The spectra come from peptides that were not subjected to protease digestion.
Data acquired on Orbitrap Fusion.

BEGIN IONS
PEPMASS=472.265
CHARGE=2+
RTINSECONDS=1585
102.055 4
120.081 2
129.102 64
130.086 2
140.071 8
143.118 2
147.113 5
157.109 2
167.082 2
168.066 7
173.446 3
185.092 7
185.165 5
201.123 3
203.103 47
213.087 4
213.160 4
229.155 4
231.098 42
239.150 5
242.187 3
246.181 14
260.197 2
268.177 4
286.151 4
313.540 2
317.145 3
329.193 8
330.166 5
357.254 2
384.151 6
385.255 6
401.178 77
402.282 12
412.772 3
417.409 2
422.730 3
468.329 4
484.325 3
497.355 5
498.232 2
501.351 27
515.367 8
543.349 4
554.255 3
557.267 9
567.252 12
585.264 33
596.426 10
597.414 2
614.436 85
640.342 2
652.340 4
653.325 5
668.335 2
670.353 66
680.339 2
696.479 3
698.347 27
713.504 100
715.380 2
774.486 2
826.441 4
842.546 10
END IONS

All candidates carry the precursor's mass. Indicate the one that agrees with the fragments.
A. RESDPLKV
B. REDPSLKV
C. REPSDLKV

B fits best. Per candidate, the matched b and y ions number 5 for A, 8 for B and 5 for C.

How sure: confident, 99%
Ions assigned: 102.055 imm E; 229.155 y2-NH3; 246.181 y2; 286.151 b2; 384.151 b3-NH3; 401.178 b3; 498.232 b4; 543.349 y5; 557.267 a5; 567.252 b5-H2O; 585.264 b5; 670.353 a6; 680.339 b6-H2O; 698.347 b6; 826.441 b7